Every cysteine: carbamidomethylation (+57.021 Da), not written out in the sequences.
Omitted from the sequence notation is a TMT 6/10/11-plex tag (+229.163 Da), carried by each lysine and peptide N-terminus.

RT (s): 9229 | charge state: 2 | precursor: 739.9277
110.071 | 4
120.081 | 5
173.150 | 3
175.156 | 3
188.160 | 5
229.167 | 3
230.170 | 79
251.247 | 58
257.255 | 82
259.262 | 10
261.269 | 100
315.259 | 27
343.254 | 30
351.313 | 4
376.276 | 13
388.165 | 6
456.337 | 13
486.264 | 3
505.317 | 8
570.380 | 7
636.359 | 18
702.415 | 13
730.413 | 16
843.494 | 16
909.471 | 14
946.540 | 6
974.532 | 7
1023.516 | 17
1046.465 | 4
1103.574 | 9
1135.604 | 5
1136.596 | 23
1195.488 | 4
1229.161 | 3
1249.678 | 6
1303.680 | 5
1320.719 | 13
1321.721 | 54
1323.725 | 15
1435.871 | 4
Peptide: ILNCLMEK
Est. probability: 0.99
Mods: only the fixed ones; Share of listed intensity explained: 45%; Protein match: Golgi apparatus protein 1 (MGAL_10B091160, A0A8B6HJY5); Protein's organism: Mytilus galloprovincialis; Neutral mass: 1477.841 Da
Peaks accounted for:
* 376.276 = y(1)
* 505.317 = y(2)
* 636.359 = y(3)
* 909.471 = y(5)
* 1023.516 = y(6)
* 1136.596 = y(7)
* 343.254 = b(1)
* 456.337 = b(2)
* 570.380 = b(3)
* 730.413 = b(4)
* 843.494 = b(5)
* 974.532 = b(6)
* 1103.574 = b(7)
* 315.259 = a(1)
* 702.415 = a(4)
* 946.540 = a(6)
* 388.165 = internal-LNC
* 230.170 = tag ion

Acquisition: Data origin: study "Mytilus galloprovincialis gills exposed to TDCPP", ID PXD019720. Origin (species): Mytilus galloprovincialis. Experimental condition: run type: fraction series; material: gills; mixed conditions: control, solvent control (acetone) and TDCPP 10 µg/L at 7 and 28 days; extract: high pH reversed-phase peptide fraction; fraction: fraction 7. Digestion of the proteins employed trypsin. Instrument = LTQ Orbitrap Elite.